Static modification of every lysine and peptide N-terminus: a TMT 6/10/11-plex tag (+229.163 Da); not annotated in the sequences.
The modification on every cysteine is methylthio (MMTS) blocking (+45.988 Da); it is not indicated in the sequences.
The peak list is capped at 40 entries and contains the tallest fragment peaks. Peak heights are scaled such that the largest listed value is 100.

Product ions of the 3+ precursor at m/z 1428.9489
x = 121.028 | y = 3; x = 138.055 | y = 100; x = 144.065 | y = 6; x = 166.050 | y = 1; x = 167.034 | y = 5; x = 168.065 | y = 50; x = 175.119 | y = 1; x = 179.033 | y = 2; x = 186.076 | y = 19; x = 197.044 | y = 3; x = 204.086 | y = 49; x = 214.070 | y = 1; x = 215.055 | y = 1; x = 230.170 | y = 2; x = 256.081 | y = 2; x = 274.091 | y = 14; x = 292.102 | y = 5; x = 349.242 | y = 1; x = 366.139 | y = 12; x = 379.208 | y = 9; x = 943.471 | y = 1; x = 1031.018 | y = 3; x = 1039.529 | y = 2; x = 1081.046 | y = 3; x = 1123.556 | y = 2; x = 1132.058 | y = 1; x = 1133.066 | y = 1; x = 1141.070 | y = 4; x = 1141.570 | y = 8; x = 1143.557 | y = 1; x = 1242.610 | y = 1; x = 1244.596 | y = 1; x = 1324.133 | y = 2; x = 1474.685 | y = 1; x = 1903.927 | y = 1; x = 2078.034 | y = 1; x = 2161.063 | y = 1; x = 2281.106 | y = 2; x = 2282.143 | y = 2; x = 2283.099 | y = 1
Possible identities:
* FN[+2204.7724]LTETAEAQIHDGFR via the M+2 peak: highly likely
PTMs: an N-glycan of composition HexNAc4Hex5NeuAc2 on N2
Chemical formula: C173[13C]4H277N30[15N]O90
Measured neutral mass: 4283.825 Da (M+2 peak)
Residues the ladder does not order: F1-L3, T4-E5, A7-E8, A9-D13, G14-F15
Peak annotations: y1 +R 175.119, y3 +GF 379.208, y8 943.471, y10 +AE 1143.557, y11 +T 1244.596, y13 +TE 1474.685, b15 1903.927, a1 349.242, HexNAc fragment oxonium 138.055, HexNAc fragment oxonium 144.065, HexNAc-2H2O oxonium 168.065, HexNAc-H2O oxonium 186.076, HexNAc oxonium 204.086, NeuAc-H2O oxonium 274.091, NeuAc oxonium 292.102, HexHexNAc oxonium 366.139, Y0++ 1039.529, Y1++ 1141.070, Y2++ 1242.610, Y0 2078.034, Y1 2281.106, tag ion 230.170, Y1++ isotope 1141.570

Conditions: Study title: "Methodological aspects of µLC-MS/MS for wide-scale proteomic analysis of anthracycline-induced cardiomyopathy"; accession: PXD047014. Source organism: Oryctolagus cuniculus. Recorded for this sample: strain: New Zealand White; material: left ventricular myocardium; tmt channels: daunorubicin-treated and saline control, 3 animals each. The proteins were cleaved with trypsin. These are HCD spectra acquired on Q Exactive.